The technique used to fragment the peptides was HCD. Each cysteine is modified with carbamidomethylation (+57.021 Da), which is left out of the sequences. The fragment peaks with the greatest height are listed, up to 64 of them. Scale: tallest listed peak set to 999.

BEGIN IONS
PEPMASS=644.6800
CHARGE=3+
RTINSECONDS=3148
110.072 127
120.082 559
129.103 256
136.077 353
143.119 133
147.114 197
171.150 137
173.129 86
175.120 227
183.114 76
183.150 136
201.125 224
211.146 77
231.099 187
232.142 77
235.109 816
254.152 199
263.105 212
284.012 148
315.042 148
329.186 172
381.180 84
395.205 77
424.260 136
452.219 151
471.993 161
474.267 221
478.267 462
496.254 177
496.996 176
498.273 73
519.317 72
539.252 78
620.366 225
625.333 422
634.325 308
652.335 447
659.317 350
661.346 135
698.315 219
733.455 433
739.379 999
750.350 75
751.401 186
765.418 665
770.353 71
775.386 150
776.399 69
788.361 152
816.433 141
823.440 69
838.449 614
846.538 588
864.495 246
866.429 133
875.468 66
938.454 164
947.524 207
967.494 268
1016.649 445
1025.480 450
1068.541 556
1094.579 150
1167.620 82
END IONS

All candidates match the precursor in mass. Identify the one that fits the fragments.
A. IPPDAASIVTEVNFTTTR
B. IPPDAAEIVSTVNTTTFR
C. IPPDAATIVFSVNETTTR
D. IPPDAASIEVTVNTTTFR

A.

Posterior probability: 0.99
Identified fragments:
120.082	imm(F)
173.129	internal-SI-CO
175.120	y_1
183.114	internal-SI-H2O
183.150	a_2
201.125	internal-SI
211.146	b_2
231.099	internal-TE
381.180	internal-PPDA
452.219	internal-PPDAA
478.267	y_4
539.252	internal-PPDAAS
625.333	y_5
634.325	b_7-H2O
652.335	b_7
739.379	y_6
765.418	b_8
838.449	y_7
864.495	b_9
947.524	b_10-H2O
967.494	y_8
1068.541	y_9
1094.579	b_11
1167.620	y_10